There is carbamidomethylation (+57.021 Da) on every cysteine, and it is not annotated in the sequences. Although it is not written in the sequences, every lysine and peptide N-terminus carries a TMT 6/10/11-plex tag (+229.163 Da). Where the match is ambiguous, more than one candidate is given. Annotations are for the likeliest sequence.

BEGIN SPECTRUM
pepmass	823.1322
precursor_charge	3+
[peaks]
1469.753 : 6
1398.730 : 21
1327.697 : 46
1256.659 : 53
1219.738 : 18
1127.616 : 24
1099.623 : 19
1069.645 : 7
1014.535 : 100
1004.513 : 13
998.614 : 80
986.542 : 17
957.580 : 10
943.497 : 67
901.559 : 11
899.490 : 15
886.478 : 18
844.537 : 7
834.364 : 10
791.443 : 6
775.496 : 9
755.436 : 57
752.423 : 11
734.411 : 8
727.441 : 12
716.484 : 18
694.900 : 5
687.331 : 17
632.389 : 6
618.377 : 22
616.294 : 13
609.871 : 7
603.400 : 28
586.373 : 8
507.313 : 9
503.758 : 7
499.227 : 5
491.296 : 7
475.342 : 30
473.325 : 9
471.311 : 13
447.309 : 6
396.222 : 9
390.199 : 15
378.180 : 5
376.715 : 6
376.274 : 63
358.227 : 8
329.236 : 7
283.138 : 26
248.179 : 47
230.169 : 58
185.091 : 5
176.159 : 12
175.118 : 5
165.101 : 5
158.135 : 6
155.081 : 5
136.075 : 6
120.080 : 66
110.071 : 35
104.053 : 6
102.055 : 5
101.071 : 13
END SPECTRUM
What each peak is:
1014.535: b7
998.614: y7
943.497: b6
120.080: immonium F
376.274: y1
230.169: intact tag
755.436: b4
1256.659: b9
1327.697: b10
110.071: immonium H
475.342: y2
603.400: y3
283.138: internal PGQ
1127.616: b8
618.377: b3
1398.730: b11
1099.623: a8
716.484: y4
886.478: b5
986.542: a7
471.311: b2
101.071: immonium Q
727.441: a4
901.559: y6
396.222: internal PGQL
358.227: b1
586.373: y3-NH3
1069.645: y8
491.296: y7-NH3^2+
844.537: y5
104.053: immonium M
155.081: internal PG
102.055: immonium E
Leading candidate: QLFHMGAIEAAAPGQLQVK (99%)
Elemental formula: C106[13C]8H185N27[15N]2O29S | Theoretical neutral mass: 2466.3823 Da | Mass error: -3.0 ppm | Bonds covered: 18 of 18 | Source protein: RNA helicase (NEMVEDRAFT_v1g121518, A7SKC5) | Location: 99-117 | Stretches of unproven order: none

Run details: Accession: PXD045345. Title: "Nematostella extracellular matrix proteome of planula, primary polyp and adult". Material from Nematostella vectensis was analysed. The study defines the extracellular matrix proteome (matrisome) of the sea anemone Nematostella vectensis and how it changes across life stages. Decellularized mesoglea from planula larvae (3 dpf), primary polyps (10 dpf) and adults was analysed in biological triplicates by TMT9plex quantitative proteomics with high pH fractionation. The sample: material: decellularized mesoglea (extracellular matrix). Proteolysis was carried out with trypsin. The experiment used Q Exactive as its mass spectrometer.